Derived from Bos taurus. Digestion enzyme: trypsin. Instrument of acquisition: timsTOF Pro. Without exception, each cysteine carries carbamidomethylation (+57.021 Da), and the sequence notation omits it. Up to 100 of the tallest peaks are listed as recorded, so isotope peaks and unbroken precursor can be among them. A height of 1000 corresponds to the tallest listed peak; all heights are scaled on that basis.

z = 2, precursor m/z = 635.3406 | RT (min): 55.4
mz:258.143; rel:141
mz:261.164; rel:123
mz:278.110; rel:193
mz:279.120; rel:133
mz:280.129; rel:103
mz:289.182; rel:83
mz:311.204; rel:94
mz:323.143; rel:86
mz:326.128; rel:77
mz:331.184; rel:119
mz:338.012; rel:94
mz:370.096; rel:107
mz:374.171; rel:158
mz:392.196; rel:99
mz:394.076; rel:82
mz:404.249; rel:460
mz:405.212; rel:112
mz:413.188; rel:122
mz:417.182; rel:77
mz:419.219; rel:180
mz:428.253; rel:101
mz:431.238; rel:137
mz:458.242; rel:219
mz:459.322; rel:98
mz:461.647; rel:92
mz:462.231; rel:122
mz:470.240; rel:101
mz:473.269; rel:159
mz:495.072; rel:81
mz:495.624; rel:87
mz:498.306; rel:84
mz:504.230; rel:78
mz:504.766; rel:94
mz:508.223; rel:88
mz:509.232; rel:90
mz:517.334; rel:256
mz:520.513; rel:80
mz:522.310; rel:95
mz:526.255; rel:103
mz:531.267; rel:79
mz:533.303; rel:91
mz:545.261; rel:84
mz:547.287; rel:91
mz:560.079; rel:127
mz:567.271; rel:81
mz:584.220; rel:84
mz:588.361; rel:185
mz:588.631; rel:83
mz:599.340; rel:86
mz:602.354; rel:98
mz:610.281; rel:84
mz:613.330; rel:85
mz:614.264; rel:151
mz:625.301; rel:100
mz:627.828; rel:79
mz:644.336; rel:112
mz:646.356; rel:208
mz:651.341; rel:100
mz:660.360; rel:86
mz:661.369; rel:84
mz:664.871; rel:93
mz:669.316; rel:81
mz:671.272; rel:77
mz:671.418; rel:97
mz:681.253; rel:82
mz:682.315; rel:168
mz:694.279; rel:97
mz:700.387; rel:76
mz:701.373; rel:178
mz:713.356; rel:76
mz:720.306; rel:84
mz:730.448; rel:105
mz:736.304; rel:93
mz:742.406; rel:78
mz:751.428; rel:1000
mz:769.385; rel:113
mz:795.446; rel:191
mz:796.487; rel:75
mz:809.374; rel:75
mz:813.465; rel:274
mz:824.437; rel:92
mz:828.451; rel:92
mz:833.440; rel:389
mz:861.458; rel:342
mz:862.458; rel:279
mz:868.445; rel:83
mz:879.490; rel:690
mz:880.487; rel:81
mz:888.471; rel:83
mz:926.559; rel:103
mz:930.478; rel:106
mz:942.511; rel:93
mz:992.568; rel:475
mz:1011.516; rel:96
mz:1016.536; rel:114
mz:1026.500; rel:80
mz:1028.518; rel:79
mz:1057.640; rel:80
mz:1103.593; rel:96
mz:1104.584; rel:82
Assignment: YNLQYALAVSK
Certainty: 0.99
PTMs: none
Molecular formula: C59H92N14O17
Theoretical neutral mass: 1268.6765 Da
Matched intensity: 30%
Residues whose order the peaks leave open: Y1-N2, A8-K11
Fragment assignments: y4 at 404.249 | y5 at 517.334 | y6 at 588.361 | y7 at 751.428 | y8 at 879.490 | y9 at 992.568 | b2 at 278.110 | b5 at 682.315 | y8-H2O++ at 431.238 | b3-NH3 at 374.171 | internal AVS at 258.143 | internal LQY at 405.212 | y8 M+1 at 880.487